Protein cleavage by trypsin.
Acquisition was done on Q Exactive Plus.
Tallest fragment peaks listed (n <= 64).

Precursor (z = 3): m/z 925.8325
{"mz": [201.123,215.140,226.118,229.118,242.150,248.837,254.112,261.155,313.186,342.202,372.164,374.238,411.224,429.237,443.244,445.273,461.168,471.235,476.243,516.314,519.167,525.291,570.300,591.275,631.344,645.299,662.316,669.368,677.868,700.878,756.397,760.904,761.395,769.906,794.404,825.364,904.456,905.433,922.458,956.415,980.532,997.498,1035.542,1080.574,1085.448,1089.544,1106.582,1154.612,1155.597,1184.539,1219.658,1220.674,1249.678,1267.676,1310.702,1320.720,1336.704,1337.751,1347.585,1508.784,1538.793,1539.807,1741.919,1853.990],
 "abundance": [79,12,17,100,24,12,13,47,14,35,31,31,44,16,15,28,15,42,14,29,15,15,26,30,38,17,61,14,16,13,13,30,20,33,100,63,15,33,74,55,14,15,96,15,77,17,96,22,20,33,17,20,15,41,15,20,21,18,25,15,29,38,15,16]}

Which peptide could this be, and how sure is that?
DLLSLSTLHSSLSTTLALQYDAALNK 99%

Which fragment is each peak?
201.123 a2
215.140 int(TL)
229.118 b2
242.150 int(LQ)
261.155 y2
313.186 int(ALQ)
342.202 b3
374.238 y3
411.224 b4-18
429.237 b4
445.273 y4
516.314 y5
525.291 b10-18^2+
631.344 y6
677.868 b13^2+
769.906 b15-18^2+
794.404 y7
904.456 y8-18
905.433 y8-17
922.458 y8
980.532 b9
1035.542 y9
1089.544 y10-17
1106.582 y10
1154.612 b11
1219.658 y11
1249.678 b12-18
1267.676 b12
1320.720 y12
1336.704 b13-18
1508.784 y14
1538.793 b15-18
1539.807 b15-18 iso1
1853.990 b18

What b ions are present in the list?
b2, b3, b4, b9, b11, b12, b13 and b18.